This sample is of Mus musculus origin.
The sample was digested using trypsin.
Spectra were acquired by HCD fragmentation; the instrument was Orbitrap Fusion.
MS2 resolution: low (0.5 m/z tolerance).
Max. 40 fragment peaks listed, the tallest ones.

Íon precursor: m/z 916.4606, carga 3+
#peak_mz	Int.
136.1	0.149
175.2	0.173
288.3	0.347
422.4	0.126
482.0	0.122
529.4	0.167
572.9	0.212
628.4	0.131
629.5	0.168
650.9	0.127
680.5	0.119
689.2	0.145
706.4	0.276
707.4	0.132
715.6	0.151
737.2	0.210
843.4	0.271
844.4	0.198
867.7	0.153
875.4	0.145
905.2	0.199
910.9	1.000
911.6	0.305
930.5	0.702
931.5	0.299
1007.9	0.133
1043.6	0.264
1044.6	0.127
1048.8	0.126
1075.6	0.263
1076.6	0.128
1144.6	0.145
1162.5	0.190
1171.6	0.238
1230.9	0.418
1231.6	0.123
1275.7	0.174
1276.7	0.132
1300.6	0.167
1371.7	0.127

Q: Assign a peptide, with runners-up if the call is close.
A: RLEAQNYSLSLTAEQLSHSMAELR
Conf.: almost certain

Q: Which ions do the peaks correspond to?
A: 136.1 (imm(Y)), 175.2 (y1), 288.3 (y2), 422.4 (y7++), 482.0 (b8++), 529.4 (y14+++ or b9-H2O++), 650.9 (y11++), 689.2 (b12++), 706.4 (y6), 707.4 (y6 M+1), 715.6 (b13-H2O++), 737.2 (y13++), 843.4 (y7), 875.4 (b7), 910.9 (precursor-H2O+++), 930.5 (y8), 931.5 (y8 M+1), 1043.6 (y9), 1044.6 (y9 M+1), 1075.6 (b9 or y19++), 1144.6 (b10-H2O), 1162.5 (b10), 1171.6 (y10), 1230.9 (b22++), 1275.7 (b11), 1276.7 (b11 M+1), 1300.6 (y11), 1371.7 (y12)

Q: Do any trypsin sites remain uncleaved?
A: The enzyme failed to cut after R1, giving a count of 1.

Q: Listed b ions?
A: b7, b8, b10, b11, b12 and b22.

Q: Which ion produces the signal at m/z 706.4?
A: Identity of m/z 706.4: y6 - the last 6 residues (SMAELR), charge 1+.